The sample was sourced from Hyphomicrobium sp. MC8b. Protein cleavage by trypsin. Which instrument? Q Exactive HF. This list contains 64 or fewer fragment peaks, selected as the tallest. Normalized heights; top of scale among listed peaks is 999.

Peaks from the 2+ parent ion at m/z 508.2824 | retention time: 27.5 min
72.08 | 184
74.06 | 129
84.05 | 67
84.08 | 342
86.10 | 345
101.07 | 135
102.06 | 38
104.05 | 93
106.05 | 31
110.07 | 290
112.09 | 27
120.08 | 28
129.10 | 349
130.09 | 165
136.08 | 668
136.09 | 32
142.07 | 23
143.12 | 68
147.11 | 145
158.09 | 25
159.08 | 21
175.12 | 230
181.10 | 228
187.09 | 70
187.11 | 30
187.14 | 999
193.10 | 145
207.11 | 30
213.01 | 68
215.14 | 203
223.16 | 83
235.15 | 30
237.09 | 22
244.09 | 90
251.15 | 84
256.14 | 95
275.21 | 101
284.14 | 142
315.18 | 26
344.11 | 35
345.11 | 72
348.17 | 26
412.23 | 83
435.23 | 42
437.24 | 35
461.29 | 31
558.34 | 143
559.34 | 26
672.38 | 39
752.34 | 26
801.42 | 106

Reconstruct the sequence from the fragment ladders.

The precursor ion at m/z 508.2824 carries charge 2+, so its neutral mass is 1014.550 Da.

Reading from the C-terminal end, the y series starts at water plus a proton (19.018):
y1 147.11: +128.09 = K
y2 275.21: +128.10 = K
y3 461.29: +186.08 = W
y4 558.34: +97.05 = P
y5 672.38: +114.04 = N
y6 801.42: +129.04 = E
The last y ion falls 214.14 short of MH+, which corresponds to possibly L/I + T (order not shown)

Reading, N- to C-terminus: [gap 214.14]ENPWKK (unresolved stretches are given as masses).

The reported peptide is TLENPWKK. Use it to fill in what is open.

Gap 214.14 -> TL (214.132)
Peptide mass: 1014.550 Da (calculated).

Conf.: confident, 99%
Labelled peaks:
- 74.06: a1
- 84.05: imm E-18
- 84.08: imm K-17
- 86.10: imm L/I
- 102.06: imm E
- 129.10: y1-18
- 130.09: y1-17
- 147.11: y1
- 187.14: a2
- 215.14: b2
- 275.21: y2
- 412.23: PWK internal
- 435.23: b7^2
- 461.29: y3
- 558.34: y4
- 672.38: y5
- 801.42: y6